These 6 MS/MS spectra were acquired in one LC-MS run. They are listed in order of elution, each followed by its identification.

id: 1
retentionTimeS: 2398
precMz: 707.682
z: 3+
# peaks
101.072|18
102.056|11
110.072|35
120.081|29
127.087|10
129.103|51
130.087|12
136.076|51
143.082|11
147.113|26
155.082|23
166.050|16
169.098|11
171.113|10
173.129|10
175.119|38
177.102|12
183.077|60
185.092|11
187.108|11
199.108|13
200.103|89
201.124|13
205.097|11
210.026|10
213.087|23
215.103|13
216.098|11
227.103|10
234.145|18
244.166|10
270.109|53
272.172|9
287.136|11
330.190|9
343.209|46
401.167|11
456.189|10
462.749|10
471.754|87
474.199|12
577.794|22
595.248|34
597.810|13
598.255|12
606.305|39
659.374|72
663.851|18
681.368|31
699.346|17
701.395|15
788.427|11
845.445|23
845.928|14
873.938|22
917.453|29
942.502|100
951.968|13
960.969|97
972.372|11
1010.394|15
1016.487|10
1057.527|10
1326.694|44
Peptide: AQSSGPEHPGPESSLPSGALSK isolated at M+1
Chance of being right: 90%
Theoretical neutral mass: 2119.0182 Da
Source protein: Zinc finger protein 395 (ZNF395, Q9H8N7)
Interpreted peaks:
960.969 y20++
200.103 b2
659.374 y7
183.077 b2-NH3
270.109 b3-NH3
129.103 y1-H2O
1326.694 y14
110.072 imm(H)
917.453 y19++
147.113 y1
155.082 internal-GP
873.938 y18++
101.072 imm(Q)
663.851 y14++
234.145 y2
199.108 internal-PE-CO
201.124 y4-NH3++
951.968 y20-H2O++
130.087 y1-NH3
287.136 b3
401.167 internal-PESS
185.092 internal-PS
102.056 imm(E)
216.098 internal-QS
127.087 internal-GP-CO
227.103 internal-PE
1016.487 y21-NH3++
330.190 y7++
Another precursor seems to contribute: GFGPDPGSGTTVPAR/2 at m/z 708.35, with y1 175.119, b2 205.097, y3 343.209, b5 474.199, y7 701.395, y8 788.427, y9 845.445, y10 942.502, y11 1057.527

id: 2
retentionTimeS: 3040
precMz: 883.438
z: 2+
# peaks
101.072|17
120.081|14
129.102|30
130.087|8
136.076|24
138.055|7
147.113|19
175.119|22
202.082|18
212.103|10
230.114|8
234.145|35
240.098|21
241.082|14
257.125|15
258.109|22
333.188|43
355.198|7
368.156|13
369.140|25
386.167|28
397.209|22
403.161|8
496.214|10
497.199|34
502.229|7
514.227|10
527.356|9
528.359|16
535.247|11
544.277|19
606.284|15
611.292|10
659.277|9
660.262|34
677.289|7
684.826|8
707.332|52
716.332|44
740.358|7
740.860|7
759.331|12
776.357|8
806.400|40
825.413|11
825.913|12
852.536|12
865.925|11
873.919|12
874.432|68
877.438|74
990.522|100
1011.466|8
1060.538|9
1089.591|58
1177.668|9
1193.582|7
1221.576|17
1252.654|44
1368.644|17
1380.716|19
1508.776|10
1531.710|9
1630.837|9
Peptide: QEQQYVLAVTASDGTR
Chance of being right: 99%
Theoretical neutral mass: 1764.8642 Da
Source protein: Cadherin EGF LAG seven-pass G-type receptor 1 (CELSR1, Q9NYQ6)
Interpreted peaks:
990.522 y10
877.438 y9
874.432 prec-H2O++
1089.591 y11
707.332 y7
1252.654 y12
333.188 y3
806.400 y8
660.262 b5-NH3
497.199 b4-NH3
386.167 b3
369.140 b3-NH3
136.076 imm(Y)
258.109 b2
175.119 y1
240.098 b2-H2O
1380.716 y13
101.072 a1
257.125 internal-QQ
606.284 y6
241.082 b2-NH3
368.156 b3-H2O
759.331 b6-NH3
535.247 y5
496.214 b4-H2O
514.227 b4
1508.776 y14
659.277 b5-H2O
230.114 a2
776.357 b6
677.289 b5

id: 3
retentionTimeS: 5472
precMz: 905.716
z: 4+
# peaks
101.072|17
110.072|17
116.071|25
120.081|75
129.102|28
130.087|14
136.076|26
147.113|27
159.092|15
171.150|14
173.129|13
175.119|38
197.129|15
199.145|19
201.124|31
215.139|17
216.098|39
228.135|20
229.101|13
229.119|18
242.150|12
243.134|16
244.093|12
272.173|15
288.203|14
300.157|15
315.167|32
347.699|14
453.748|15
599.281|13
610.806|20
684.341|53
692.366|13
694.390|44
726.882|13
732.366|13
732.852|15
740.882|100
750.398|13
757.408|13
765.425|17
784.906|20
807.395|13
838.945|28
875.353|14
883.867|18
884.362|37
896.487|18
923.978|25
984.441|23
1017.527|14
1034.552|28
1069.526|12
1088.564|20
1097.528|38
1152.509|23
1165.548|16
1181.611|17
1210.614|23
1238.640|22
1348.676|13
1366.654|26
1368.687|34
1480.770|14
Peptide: RVVQELDHGGEFIPVTSLQSSTGFQPYC(+57.02)LVVR isolated at M+1
Chance of being right: 90%
Theoretical neutral mass: 3617.8301 Da
Source protein: Gasdermin-D (GSDMD, P57764)
Interpreted peaks:
740.882 b13++
120.081 imm(F)
684.341 b12++
175.119 y1
838.945 b15++
136.076 imm(Y)
923.978 b17-H2O++
1210.614 b23-H2O++
1238.640 y10
610.806 b11++
1088.564 b20-NH3++
101.072 imm(Q)
1181.611 y9
110.072 imm(H)
453.748 y7++
1480.770 b13
732.366 b13-NH3++
1348.676 b25-NH3++
244.093 internal-GGE

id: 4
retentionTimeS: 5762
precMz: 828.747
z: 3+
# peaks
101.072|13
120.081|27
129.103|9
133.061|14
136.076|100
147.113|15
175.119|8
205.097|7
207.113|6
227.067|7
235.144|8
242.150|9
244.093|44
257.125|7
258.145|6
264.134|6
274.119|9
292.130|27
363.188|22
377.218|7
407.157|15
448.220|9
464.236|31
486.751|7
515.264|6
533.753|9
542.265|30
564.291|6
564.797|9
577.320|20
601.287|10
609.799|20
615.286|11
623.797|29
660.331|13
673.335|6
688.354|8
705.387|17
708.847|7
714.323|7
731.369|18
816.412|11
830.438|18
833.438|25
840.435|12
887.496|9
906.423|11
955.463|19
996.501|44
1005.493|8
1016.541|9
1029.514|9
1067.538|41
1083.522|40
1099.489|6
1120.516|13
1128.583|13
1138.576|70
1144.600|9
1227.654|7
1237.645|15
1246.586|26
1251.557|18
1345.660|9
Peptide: DQYLGHLQQYVAAYQQLTSEK isolated at M+1
Chance of being right: 90%
Theoretical neutral mass: 2482.2129 Da
Source protein: Golgin subfamily A member 2 (GOLGA2, Q08379)
Interpreted peaks:
136.076 imm(Y)
1138.576 y10
244.093 b2
996.501 y8
1067.538 y9
1083.522 b9
464.236 y4
542.265 b9++
623.797 b10++
292.130 internal-QY
1246.586 b10
833.438 y7
363.188 y3
577.320 y5
955.463 b8
1237.645 y11
147.113 y1
407.157 b3
101.072 imm(Q)
816.412 y7-NH3
615.286 b10-NH3++
1345.660 b11
129.103 y1-H2O
533.753 b9-NH3++
242.150 internal-LQ
688.354 y6-NH3
708.847 b12++
714.323 b6
227.067 b2-NH3
257.125 internal-QQ
258.145 y2-H2O
673.335 b11++
264.134 internal-QY-CO

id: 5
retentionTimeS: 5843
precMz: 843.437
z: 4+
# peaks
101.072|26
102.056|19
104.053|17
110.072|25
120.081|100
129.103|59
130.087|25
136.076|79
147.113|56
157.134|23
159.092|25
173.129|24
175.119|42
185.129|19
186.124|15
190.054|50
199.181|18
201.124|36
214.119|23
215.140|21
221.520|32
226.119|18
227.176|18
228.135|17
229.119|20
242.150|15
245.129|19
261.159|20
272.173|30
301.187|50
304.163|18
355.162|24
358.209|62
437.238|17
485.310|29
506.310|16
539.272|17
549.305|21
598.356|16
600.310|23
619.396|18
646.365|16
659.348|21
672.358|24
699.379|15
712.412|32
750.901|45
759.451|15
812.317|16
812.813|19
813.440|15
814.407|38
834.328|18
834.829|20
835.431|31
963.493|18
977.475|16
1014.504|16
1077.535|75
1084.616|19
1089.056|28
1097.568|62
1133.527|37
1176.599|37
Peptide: AIIHAINDDNVPGLQHLLGSLSNYDVNQPNK isolated at M+1
Chance of being right: 90%
Theoretical neutral mass: 3368.7113 Da
Source protein: Death-associated protein kinase 1 (DAPK1, P53355)
Interpreted peaks:
136.076 imm(Y)
1077.535 b10
358.209 y3
1097.568 y20++
129.103 y1-H2O
147.113 y1
814.407 y7
1176.599 b11
1089.056 y20-NH3++
101.072 imm(Q)
130.087 y1-NH3
110.072 imm(H)
600.310 y5
157.134 a2
261.159 y2
185.129 b2
963.493 b9
619.396 b6
539.272 b10++
977.475 y8
646.365 internal-PGLQHL
506.310 b5
699.379 y6

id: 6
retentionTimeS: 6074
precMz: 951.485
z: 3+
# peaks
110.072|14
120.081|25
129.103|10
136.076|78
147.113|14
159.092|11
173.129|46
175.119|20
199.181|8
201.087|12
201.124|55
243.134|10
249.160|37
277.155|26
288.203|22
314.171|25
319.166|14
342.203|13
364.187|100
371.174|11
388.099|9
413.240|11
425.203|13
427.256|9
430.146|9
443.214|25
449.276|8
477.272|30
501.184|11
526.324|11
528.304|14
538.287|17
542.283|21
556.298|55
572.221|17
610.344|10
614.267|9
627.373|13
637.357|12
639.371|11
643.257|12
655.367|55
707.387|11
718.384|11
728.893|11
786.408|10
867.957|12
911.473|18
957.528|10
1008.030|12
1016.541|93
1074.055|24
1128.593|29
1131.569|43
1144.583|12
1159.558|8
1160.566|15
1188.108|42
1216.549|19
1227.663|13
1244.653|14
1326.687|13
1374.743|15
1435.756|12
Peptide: SIYILDDPLSALDAHVGNHIFNSAIR isolated at M+1
Chance of being right: 90%
Theoretical neutral mass: 2850.4664 Da
Source protein: ATP-binding cassette sub-family C member 5 (ABCC5, O15440)
Interpreted peaks:
364.187 b3
1016.541 y19++
136.076 imm(Y)
201.124 b2
173.129 a2
1131.569 y21++
1188.108 y22++
249.160 internal-IY-CO
477.272 b4
1128.593 y10
277.155 internal-IY
120.081 imm(F)
1074.055 y20++
288.203 y2
175.119 y1
911.473 y17++
110.072 imm(H)
1244.653 y23++
1227.663 y11
342.203 internal-ILD
1008.030 y19-NH3++
867.957 y16++
1435.756 y13
707.387 y6
718.384 y13++
957.528 y8
449.276 a4

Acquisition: Organism: Homo sapiens. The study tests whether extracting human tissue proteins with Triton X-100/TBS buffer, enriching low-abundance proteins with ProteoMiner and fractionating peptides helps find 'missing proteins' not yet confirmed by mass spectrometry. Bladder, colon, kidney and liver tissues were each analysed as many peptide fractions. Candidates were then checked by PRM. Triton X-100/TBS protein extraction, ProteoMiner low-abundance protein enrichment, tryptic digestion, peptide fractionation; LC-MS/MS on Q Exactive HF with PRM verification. Recorded for this sample: material: bladder tissue; method: LC-MS/MS, Q Exactive HF. Protein cleavage by trypsin. The fragments were produced by HCD.